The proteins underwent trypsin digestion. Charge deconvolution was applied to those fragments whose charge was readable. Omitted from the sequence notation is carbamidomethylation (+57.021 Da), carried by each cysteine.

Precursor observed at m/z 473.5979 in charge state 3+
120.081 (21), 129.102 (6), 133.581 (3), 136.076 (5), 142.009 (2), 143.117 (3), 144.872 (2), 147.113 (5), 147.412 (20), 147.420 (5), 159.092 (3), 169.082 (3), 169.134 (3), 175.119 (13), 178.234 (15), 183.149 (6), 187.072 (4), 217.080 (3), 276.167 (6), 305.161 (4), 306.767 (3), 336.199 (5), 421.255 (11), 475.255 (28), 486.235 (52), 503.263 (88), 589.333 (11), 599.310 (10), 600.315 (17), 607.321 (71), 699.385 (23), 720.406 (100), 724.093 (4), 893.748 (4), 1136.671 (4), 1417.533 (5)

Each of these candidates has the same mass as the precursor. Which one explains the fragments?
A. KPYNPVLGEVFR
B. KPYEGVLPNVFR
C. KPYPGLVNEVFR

A, sequence KPYNPVLGEVFR. The number of matched b and y ions is 7 for A, 2 for B and 2 for C.

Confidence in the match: firm, 99%
Fragment matches:
* 120.081 = imm F
* 136.076 = imm Y
* 175.119 = y1
* 187.072 = int. GE
* 305.161 = y2-NH3
* 421.255 = y3
* 486.235 = b4-NH3
* 503.263 = b4
* 600.315 = b5
* 607.321 = y5
* 699.385 = b6
* 720.406 = y6